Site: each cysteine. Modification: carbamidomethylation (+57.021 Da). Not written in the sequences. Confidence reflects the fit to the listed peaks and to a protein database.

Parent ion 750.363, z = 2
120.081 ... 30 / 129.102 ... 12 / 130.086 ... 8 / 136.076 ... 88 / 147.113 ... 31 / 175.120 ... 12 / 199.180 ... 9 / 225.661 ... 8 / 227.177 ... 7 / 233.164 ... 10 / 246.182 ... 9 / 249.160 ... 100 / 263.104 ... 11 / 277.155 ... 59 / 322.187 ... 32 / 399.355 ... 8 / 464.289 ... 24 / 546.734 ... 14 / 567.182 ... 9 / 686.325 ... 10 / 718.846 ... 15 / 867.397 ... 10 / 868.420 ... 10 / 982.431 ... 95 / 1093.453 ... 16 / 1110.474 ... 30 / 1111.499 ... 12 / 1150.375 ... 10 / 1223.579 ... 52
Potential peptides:
1. YLLQDCNEAFVK, 99%
PTMs: only the fixed ones
Calculated monoisotopic mass: 1498.7126 Da
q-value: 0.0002
Measured neutral mass: 1498.711 Da
What each peak is: y1 = 147.113; y2 = 246.182; y4 = 464.289; y7 = 867.397; y8 = 982.431; y10 = 1223.579; b2 = 277.155; y1-H2O = 129.102; y1-NH3 = 130.086; y9-NH3 = 1093.453; a2 = 249.160; internal LL-CO = 199.180; internal LL = 227.177; Imm-F = 120.081; Imm-Y = 136.076

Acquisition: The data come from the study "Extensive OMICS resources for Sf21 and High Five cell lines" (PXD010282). Species listed for the study: Spodoptera frugiperda and Trichoplusia ni. Experimental condition: strain: High Five; material: cells; extract: tryptic peptides, high pH reversed-phase prefractionated; method: MaxQuant Andromeda peak list, HCD FTMS. Enzyme used for proteolysis: trypsin. Note that fragments of known charge are reported as if singly charged.